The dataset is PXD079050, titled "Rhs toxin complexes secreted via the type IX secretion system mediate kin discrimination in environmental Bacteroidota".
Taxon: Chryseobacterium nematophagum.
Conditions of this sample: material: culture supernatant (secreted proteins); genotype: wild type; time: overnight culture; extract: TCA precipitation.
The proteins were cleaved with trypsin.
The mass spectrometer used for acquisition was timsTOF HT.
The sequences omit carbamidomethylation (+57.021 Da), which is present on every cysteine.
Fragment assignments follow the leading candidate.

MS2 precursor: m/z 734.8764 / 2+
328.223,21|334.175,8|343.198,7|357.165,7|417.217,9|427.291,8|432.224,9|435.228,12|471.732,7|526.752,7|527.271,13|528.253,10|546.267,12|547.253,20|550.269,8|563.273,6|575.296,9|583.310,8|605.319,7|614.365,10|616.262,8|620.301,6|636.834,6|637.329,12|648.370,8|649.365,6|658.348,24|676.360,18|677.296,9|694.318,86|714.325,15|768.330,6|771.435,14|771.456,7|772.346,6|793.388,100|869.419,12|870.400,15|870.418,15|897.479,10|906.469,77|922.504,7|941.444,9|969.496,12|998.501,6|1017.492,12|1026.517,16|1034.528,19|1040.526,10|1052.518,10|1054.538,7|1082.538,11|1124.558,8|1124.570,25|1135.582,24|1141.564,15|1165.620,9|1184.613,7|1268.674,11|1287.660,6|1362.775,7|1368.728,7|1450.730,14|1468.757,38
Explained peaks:
- b3, 334.175
- int(ITQ), 343.198
- b4-H2O, 417.217
- y3, 432.224
- b4, 435.228
- y4, 547.253
- b5, 563.273
- a6, 648.370
- b6-H2O, 658.348
- b6, 676.360
- y5-NH3, 677.296
- y5, 694.318
- y6, 793.388
- y7, 906.469
- b8, 922.504
- y8-NH3, 1017.492
- y8, 1034.528
- y9, 1135.582
- y11-H2O, 1287.660
- precursor, 1468.757
Sequence: YGITQLVFDQER (firm)
Mods: none
Explained intensity: 53%
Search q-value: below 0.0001
Protein: Aspartate--tRNA ligase (aspS, A0A3M7L5V3)
Taxon: Chryseobacterium nematophagum
Order not shown by the fragments: Y1-I3, Q10-R12